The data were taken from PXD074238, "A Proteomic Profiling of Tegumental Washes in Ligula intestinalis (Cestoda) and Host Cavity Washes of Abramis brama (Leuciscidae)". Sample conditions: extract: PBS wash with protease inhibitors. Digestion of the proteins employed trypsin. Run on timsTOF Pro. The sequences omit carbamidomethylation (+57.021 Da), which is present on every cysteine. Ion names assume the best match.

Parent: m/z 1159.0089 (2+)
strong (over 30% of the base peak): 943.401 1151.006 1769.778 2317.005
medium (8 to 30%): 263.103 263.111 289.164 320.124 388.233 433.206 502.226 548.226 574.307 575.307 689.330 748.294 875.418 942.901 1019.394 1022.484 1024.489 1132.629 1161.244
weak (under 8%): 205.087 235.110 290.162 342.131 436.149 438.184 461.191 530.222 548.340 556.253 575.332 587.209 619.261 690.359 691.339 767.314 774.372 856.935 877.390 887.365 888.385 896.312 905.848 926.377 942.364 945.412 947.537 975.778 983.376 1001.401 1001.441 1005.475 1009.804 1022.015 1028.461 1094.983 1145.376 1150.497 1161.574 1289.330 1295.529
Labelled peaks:
mz,ion
289.16,y3
388.23,y4
574.31,y5
689.33,y6
875.42,y7
1022.48,y8
1769.78,y14
942.90,y15^2
263.10,b2
320.12,b3
433.21,b4
548.23,b5
888.39,b8
1019.39,b9
1295.53,b11
1005.48,y8-NH3
530.22,b5-H2O
1001.40,b9-H2O
235.11,a2
1150.50,p-NH3^2
2317.01,p
342.13,DPE internal
748.29,PENMFE internal
Hits:
  DFGIDPENMFEFWDWVGGR (0.99)
Chemical formula: C108H141N25O31S
Theoretical neutral mass: 2315.9946 Da
Mass error: +3.7 ppm
Bonds covered: 12 of 18
Neutral mass: 2316.003 Da
Residues whose order the peaks leave open: D1-F2, P6-N8, F10-E11, G17-R19